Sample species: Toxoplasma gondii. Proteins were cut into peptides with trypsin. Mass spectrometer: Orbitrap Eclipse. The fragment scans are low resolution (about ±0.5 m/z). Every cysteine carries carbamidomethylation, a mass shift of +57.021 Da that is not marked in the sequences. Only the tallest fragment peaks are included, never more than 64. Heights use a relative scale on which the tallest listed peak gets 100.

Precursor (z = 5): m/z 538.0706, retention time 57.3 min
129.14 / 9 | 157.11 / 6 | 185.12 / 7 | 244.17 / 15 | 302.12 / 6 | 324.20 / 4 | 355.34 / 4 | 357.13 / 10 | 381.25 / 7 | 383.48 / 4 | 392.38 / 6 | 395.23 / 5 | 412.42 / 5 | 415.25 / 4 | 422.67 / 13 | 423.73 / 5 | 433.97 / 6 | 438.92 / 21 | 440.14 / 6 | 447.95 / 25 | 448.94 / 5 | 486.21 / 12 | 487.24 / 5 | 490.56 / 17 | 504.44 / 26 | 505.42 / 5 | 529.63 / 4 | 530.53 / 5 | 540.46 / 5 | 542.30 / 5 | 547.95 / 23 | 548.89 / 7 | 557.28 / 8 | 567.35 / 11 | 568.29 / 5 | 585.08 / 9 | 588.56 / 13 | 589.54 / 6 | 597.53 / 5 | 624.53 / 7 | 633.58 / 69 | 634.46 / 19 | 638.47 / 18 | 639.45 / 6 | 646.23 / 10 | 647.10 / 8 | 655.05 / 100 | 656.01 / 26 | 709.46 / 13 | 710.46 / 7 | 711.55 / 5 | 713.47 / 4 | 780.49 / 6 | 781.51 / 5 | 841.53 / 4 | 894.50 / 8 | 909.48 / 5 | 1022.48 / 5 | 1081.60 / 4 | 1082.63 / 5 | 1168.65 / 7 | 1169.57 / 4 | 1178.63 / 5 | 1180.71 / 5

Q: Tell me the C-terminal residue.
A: Lysine (K).

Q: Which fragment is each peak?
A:
- 244.17: y2
- 381.25: y3
- 567.35: y4
- 638.47: y5
- 709.46: y6
- 355.34: y6++
- 780.49: y7
- 909.48: y8
- 1081.60: y10
- 1168.65: y11
- 585.08: y11++
- 633.58: y12++
- 542.30: b6
- 894.50: b9
- 447.95: b9++
- 504.44: b10++
- 547.95: b11++
- 597.53: b12++
- 655.05: b13++
- 438.92: b9-H2O++
- 588.56: b12-H2O++
- 129.14: y1-H2O or b3++
- 646.23: b13-H2O++ or b13-NH3++
- 568.29: y4 iso1
- 639.45: y5 iso1
- 710.46: y6 iso1
- 1169.57: y11 iso1

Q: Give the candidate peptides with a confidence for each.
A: KGALGDHSQISVDIPSGDEAAAWHPK
Confidence: very strong, 99%

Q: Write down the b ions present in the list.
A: b6, b9, b10, b11, b12 and b13.

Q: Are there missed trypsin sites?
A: 1, on the C-terminal side of K1.

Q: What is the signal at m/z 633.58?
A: Identity of m/z 633.58: y12++ - the last 12 residues (PSGDEAAAWHPK), charge 2+.

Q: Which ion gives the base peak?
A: The m/z 655.05 peak is b13++, meaning the first 13 residues (KGALGDHSQISVD), charge 2+.